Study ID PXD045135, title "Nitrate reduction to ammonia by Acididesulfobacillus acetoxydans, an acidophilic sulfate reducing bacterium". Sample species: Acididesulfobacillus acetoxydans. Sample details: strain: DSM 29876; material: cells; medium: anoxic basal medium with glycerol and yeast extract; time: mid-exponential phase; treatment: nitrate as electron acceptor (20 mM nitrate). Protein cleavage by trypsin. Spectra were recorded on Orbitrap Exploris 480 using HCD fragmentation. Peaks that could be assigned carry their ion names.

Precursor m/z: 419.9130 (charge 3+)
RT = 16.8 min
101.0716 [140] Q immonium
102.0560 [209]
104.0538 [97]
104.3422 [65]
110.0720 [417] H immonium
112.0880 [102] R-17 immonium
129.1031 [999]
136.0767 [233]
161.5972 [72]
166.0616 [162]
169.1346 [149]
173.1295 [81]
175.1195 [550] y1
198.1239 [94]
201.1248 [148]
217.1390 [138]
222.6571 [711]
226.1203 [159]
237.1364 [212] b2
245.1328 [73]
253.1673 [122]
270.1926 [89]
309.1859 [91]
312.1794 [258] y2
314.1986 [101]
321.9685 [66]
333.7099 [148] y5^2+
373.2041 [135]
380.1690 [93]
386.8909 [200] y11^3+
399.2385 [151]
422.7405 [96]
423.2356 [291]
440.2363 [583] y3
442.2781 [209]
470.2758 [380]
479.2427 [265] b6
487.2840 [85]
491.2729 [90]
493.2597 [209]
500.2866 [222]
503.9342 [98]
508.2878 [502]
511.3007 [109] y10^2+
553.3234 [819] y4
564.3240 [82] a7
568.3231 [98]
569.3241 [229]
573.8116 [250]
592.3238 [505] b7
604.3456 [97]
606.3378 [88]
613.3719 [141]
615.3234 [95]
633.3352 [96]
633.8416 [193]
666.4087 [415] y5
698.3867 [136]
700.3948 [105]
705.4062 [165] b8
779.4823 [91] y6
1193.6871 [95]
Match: VHGAGGLLLQHR
Match probability: 0.99
Lower-ranked matches: none
Modifications: none; Chemical formula: C55H92N20O14; Theoretical neutral mass: 1256.7102 Da; Precursor mass error: +5.5 ppm; Matched intensity: 39%; Cleavages seen: 8 of 11; Source protein: Acetoacetate-CoA ligase/acetate-CoA ligase (DEACI_0118, A0A8S0WDS1); Peptide ends: one end was not made by the enzyme; Order not fixed by the main ion series: G3-G6